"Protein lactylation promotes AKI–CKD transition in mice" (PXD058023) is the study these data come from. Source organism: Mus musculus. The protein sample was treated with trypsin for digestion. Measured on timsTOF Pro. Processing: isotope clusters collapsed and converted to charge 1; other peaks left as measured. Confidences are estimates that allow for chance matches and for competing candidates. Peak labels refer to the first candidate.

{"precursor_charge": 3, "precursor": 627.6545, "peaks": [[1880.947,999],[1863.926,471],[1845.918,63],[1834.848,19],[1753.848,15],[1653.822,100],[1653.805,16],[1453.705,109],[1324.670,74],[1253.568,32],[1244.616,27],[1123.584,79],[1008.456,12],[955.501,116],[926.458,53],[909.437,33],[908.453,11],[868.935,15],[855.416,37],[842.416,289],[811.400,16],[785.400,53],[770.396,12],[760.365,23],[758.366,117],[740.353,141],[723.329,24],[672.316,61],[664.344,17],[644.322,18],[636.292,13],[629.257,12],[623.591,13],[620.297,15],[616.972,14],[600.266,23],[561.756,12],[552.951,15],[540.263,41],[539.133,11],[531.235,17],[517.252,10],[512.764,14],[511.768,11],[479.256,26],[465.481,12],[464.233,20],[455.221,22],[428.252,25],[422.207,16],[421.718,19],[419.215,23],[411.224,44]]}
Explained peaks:
b3-NH3 411.224
b7-H2O++ 419.215
y7++ 421.718
b3 428.252
b8-NH3++ 455.221
b9-NH3++ 511.768
b4-NH3 540.263
b5 644.322
y5 672.316
b6-H2O 740.353
b6 758.366
y6 785.400
y7 842.416
b7 855.416
b8-H2O 908.453
b8-NH3 909.437
b8 926.458
y8 955.501
y10 1123.584
b12 1324.670
y13 1453.705
y14 1653.822
precursor 1880.947
Interpretation: QVK(lac)ESNPALGIDC(cam)LHK
Match probability: 0.80
Measured neutral mass: 1879.942 Da